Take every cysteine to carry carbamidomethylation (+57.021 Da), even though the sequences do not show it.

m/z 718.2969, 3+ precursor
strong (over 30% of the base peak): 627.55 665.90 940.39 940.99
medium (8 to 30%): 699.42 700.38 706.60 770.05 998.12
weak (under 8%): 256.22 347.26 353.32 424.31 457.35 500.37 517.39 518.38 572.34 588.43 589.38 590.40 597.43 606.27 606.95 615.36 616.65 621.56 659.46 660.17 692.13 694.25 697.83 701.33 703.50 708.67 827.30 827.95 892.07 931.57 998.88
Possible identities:
1. GTDPEDDPDYVDDKFCHK [fairly confident, 90%]
PTMs: only the fixed ones
Molecular formula: C91H129N23O36S
Theoretical neutral mass: 2151.8691 Da
Backbone bonds with an ion: 6 of 17
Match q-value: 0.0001
Source protein: Uncharacterized protein (CHLRE_10g421300v5, A0A2K3D970)
Observed mass: 2151.869 Da
Fragment ions: 256.22 b3-H2O+; 606.27 y9++; 615.36 b6+; 627.55 y15+++; 665.90 y16+++; 699.42 y17+++; 703.50 y11-H2O++; 770.05 y12++; 892.07 y14++; 940.39 y15++; 998.12 y16++

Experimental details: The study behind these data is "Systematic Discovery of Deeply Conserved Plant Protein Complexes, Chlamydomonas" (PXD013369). The sample originates from Chlamydomonas reinhardtii. The sample: run type: fraction series; material: whole cells; fraction: 50. Enzyme: trypsin. Fragmentation was done with CID. MS2 resolution: low (0.5 m/z tolerance).